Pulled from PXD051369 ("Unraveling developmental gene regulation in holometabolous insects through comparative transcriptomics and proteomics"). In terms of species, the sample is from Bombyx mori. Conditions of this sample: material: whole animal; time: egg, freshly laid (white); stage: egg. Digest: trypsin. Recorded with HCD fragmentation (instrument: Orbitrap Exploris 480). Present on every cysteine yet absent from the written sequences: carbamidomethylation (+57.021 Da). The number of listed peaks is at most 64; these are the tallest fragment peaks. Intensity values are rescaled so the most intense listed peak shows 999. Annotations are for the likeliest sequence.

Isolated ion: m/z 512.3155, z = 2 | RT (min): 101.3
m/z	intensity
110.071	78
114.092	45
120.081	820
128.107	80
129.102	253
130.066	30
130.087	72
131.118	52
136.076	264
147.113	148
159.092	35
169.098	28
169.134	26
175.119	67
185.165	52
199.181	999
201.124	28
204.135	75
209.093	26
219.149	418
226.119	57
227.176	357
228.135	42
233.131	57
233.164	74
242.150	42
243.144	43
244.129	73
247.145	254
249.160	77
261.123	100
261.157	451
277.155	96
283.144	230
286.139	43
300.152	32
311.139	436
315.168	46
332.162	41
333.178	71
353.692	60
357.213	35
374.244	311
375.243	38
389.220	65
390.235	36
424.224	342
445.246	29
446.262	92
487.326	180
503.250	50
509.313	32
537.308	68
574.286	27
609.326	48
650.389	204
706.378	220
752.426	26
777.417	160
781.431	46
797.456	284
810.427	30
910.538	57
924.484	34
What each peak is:
y1 +K 147.113
y2 +N 261.157
y4 +II 487.326
y6 +FY 797.456
y7 +L 910.538
b2 +LL 227.176
b3 +F 374.244
b4 +Y 537.308
b5 +I 650.389
y1-H2O 129.102
y1-NH3 130.087
y2-H2O 243.144
y2-NH3 244.129
y3-NH3 357.213
a2 199.181
a4 509.313
internal-IN 228.135
internal-YI-CO 249.160
internal-YI 277.155
internal-FY-CO 283.144
internal-FY 311.139
internal-LFY 424.224
immonium F 120.081
immonium Y 136.076
Top candidate: LLFYIINK - very strong
PTMs: none | Formula: C52H82N10O11 | Theoretical neutral mass: 1022.6165 Da | Error: -0.0 ppm | Cleavages seen: 7 of 7